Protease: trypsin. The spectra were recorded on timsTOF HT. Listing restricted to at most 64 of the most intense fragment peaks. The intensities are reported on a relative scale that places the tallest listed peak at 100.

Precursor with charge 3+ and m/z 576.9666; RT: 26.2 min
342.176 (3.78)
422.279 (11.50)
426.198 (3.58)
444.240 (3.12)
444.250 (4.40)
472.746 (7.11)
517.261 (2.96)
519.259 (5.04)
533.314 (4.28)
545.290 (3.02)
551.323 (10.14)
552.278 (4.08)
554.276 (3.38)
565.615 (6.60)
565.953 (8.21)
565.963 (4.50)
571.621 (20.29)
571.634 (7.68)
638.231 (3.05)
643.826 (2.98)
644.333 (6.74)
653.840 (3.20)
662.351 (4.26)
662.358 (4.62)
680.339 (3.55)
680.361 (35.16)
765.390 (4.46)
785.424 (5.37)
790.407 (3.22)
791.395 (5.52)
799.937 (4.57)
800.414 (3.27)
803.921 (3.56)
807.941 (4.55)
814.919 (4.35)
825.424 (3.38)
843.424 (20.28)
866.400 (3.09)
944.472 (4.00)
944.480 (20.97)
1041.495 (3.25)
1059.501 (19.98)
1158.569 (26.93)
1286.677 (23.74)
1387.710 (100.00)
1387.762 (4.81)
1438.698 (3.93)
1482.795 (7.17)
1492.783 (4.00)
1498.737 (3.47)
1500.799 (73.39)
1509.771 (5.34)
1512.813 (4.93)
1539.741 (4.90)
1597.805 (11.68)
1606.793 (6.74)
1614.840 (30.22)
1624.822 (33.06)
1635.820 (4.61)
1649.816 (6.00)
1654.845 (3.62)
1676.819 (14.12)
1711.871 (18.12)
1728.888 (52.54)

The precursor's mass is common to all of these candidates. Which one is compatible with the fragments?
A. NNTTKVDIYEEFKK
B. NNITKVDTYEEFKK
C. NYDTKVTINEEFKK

Selected: B, NNITKVDTYEEFKK.

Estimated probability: 99%
Interpreted peaks: 342.176: b(3), 422.279: y(3), 426.198: b(4)-17, 472.746: y(7)^2, 533.314: y(4)-18, 551.323: y(4), 643.826: y(10)^2, 662.351: y(5)-18, 680.361: y(5), 785.424: b(7), 825.424: y(6)-18, 843.424: y(6), 944.472: y(7), 1041.495: y(8)-18, 1059.501: y(8), 1158.569: y(9), 1286.677: y(10), 1387.710: y(11), 1482.795: y(12)-18, 1500.799: y(12), 1597.805: y(13)-17, 1614.840: y(13), 1728.888: prec